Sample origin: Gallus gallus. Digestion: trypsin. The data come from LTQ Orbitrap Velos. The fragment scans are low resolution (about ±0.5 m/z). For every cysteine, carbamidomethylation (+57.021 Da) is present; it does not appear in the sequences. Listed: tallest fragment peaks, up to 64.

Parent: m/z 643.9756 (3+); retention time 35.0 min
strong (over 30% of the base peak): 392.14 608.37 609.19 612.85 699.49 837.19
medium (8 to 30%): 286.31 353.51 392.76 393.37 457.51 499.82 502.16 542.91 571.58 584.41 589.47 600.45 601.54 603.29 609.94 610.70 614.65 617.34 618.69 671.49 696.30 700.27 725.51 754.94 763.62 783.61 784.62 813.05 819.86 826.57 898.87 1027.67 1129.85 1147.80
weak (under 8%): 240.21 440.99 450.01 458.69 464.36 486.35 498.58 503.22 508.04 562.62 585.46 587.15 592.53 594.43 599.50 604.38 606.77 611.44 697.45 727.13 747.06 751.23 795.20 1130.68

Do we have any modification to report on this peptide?
No reportable modification.

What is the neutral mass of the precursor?
Subtract 1.00728 from the m/z and multiply the result by 3: 1928.905 Da.

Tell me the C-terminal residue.
R, arginine.

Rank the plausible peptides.
EKFQLPCEDPDNPGKR [0.99]

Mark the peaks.
| m/z | ion |
|---|---|
| 286.31 | y5++ or y2-NH3 |
| 440.99 | y8-H2O++ |
| 450.01 | y8++ |
| 457.51 | y4 |
| 458.69 | y4 13C |
| 508.04 | b8-H2O++ |
| 571.58 | y5 |
| 594.43 | y10++ |
| 671.49 | b11-H2O++ |
| 699.49 | y12++ |
| 725.51 | b6-H2O |
| 763.62 | y13++ |
| 783.61 | y7 |
| 784.62 | y7 13C |
| 837.19 | y14++ |
| 1027.67 | y9 |
| 1147.80 | b9 |

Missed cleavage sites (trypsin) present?
Cleavage did not occur after K2 and K15; the total is 2.

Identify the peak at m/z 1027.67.
m/z 1027.67, ion y9, the last 9 residues (EDPDNPGKR), charge 1+.